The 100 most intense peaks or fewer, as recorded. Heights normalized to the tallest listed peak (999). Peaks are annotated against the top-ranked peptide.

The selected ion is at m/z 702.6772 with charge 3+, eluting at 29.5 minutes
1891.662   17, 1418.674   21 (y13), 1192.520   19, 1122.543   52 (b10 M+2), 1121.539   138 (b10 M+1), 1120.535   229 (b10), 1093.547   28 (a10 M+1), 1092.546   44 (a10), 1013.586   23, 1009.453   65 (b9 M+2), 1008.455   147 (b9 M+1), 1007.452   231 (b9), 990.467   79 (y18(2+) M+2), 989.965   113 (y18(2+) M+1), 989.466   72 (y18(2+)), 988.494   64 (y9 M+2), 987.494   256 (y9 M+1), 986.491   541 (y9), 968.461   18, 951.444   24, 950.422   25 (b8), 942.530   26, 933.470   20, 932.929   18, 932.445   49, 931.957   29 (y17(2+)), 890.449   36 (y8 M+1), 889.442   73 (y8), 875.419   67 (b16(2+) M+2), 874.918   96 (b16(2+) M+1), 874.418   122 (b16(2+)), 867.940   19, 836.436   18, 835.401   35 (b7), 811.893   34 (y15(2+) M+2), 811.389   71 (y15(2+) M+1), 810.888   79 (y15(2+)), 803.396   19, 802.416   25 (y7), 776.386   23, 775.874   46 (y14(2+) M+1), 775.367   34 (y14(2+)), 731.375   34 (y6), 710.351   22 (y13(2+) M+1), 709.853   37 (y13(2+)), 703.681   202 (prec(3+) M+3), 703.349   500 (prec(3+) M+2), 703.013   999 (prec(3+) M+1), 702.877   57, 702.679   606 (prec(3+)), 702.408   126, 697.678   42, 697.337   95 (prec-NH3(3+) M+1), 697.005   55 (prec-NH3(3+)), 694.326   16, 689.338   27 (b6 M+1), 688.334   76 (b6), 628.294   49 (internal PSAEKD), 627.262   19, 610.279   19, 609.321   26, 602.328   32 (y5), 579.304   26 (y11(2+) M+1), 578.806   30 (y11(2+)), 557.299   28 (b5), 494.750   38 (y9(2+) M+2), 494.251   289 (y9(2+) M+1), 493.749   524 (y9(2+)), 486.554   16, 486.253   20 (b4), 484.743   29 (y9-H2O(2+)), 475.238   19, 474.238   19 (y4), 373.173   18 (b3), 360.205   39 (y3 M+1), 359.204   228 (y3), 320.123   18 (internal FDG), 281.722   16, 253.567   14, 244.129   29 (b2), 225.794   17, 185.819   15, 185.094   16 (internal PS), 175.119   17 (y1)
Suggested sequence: KDEIAMFDGIPSAEKDPSR
Certainty: very high
Modified residues: none; Chemical formula: C90H144N24O32S; Bond coverage: 17 of 18; Protein: Crotonyl-CoA reductase (ccr, A0A0D8FTF6); Location: 34-52; Protein's organism: Ferrimicrobium acidiphilum; Order taken from the database: P17-S18

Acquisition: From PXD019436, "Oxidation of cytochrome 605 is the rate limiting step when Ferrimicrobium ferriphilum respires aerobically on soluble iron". This sample is of Ferrimicrobium acidiphilum DSM 19497 origin. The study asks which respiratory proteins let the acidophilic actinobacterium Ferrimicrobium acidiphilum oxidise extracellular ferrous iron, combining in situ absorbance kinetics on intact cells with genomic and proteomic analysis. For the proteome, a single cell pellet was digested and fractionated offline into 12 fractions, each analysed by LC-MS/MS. Conditions of this sample: strain: DSM 19497; material: cells. Protease: trypsin. The mass spectrometer used was Orbitrap Fusion, with HCD as the fragmentation method.